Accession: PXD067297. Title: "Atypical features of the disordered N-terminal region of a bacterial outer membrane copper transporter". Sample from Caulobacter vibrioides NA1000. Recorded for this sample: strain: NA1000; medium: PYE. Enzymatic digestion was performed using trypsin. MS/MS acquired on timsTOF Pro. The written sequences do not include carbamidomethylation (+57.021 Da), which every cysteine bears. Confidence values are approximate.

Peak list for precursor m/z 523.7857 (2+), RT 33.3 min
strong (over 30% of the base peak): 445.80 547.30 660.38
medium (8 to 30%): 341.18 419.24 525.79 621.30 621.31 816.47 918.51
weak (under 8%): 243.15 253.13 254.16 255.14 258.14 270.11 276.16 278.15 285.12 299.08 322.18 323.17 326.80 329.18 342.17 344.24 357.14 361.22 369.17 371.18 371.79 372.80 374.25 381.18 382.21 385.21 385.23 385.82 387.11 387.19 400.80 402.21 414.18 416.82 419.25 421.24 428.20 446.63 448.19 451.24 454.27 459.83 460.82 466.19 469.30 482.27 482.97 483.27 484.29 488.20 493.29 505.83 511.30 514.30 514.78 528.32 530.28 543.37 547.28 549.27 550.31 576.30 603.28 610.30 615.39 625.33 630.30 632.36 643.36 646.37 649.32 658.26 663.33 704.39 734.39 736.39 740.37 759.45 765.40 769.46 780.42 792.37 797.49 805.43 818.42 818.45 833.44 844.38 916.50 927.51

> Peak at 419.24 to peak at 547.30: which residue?
The match is glutamine (Q): gap 128.06, residue mass 128.06.

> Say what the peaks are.
- y3, 419.24
- y4, 547.30
- y5, 660.38
- y6, 759.45
- y7, 816.47
- b4, 387.19
- y2-NH3, 255.14
- y3-NH3, 402.21
- y4-NH3, 530.28
- y5-NH3, 643.36
- y5-NH3 2+, 322.18
- b3-H2O, 270.11
- b4-H2O, 369.17
- p-H2O 2+, 514.78
- int TGV, 258.14

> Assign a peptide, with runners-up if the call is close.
{"ETGVIQFPR": 0.99}
Apparently also in the isolation window: QIALMESVR [z=2] - y3 361.22, y5 621.30, y6 734.39, y8 918.51